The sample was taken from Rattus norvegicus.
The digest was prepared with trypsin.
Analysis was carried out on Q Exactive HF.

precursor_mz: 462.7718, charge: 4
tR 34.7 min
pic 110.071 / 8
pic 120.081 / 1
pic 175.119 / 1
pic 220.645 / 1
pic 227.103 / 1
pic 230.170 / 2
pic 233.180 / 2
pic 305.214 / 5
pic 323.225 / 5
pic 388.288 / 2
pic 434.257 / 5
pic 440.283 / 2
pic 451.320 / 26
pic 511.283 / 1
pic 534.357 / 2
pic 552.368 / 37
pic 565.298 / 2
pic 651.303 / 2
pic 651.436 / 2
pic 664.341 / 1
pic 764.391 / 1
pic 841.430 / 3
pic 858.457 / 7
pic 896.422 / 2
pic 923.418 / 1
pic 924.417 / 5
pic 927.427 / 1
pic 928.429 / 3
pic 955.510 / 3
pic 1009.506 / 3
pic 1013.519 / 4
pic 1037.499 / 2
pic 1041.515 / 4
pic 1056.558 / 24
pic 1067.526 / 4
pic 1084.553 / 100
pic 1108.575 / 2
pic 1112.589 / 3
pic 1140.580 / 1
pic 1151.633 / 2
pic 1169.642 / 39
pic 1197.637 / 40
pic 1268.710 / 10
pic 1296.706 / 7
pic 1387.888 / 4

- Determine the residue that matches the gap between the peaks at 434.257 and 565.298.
  The residue mass of methionine (M) is 131.040, which matches the gap of 131.041.

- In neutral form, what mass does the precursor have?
  It comes to 1847.058 Da, via (m/z − 1.00728) × 4.

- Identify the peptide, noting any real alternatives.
  (+304.21)-EMHRPELVTK(+304.21) - confident, 99%

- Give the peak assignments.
  451.320 y1
552.368 y2
651.436 y3
434.257 b1
565.298 b2
858.457 b4
955.510 b5
1084.553 b6
1197.637 b7
1296.706 b8
534.357 y2-H2O
841.430 b4-NH3
1067.526 b6-NH3
1056.558 a6
1169.642 a7
1268.710 a8
227.103 int(PE)
110.071 imm(H)
305.214 intact tag

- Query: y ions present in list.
  y1, y2 and y3.

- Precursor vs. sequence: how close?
  Since the calculated m/z is 462.7719, the error works out to -0.2 ppm.